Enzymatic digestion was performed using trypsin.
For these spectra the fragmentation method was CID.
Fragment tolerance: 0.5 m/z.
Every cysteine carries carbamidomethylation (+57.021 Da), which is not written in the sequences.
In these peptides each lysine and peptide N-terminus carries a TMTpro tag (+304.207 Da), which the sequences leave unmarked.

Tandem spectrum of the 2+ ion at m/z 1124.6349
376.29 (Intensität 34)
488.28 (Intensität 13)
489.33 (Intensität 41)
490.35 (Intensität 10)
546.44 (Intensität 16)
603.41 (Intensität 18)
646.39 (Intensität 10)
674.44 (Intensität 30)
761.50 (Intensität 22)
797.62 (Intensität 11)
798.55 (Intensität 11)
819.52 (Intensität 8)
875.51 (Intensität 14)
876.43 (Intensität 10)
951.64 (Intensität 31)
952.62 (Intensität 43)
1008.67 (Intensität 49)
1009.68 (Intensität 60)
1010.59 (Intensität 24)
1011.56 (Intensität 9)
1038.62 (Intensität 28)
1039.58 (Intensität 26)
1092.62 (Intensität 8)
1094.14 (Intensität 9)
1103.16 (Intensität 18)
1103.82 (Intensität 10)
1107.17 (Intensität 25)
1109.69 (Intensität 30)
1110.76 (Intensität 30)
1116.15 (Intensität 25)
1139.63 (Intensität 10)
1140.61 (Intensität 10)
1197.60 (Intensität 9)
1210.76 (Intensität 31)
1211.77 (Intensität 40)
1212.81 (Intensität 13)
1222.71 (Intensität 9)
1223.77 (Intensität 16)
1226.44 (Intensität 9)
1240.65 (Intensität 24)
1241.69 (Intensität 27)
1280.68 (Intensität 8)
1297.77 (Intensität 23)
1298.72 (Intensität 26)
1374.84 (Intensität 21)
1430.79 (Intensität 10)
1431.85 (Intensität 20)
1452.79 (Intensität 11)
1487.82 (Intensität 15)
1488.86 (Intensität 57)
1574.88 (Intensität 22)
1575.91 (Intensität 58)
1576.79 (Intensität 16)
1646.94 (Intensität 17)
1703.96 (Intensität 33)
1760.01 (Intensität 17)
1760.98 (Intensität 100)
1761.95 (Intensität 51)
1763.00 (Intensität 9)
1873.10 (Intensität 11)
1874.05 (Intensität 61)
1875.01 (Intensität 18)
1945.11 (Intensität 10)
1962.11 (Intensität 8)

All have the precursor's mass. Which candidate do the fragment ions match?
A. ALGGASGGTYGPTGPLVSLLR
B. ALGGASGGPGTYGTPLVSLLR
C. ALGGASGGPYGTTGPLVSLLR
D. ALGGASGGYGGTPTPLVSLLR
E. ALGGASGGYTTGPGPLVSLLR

Which one? E, ALGGASGGYTTGPGPLVSLLR.

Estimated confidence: almost certain
Fragment ions: b(1) (376.29) | y(4) (488.28) | b(2) (489.33) | b(2) isotope (490.35) | b(3) (546.44) | b(4) (603.41) | a(5) (646.39) | b(5) (674.44) | b(6) (761.50) | y(7) (797.62) | b(8) (875.51) | b(8) isotope (876.43) | y(9) (951.64) | y(10) (1008.67) | b(9) (1038.62) | y(11)-NH3 (1092.62) | y(11) (1109.69) | b(10) (1139.63) | y(12) (1210.76) | b(11)-H2O (1222.71) | b(11) (1240.65) | b(12) (1297.77) | y(14) (1430.79) | y(15) (1487.82) | y(16) (1574.88) | y(19) (1760.01) | b(17) (1760.98) | b(17) isotope (1761.95) | y(20) (1873.10)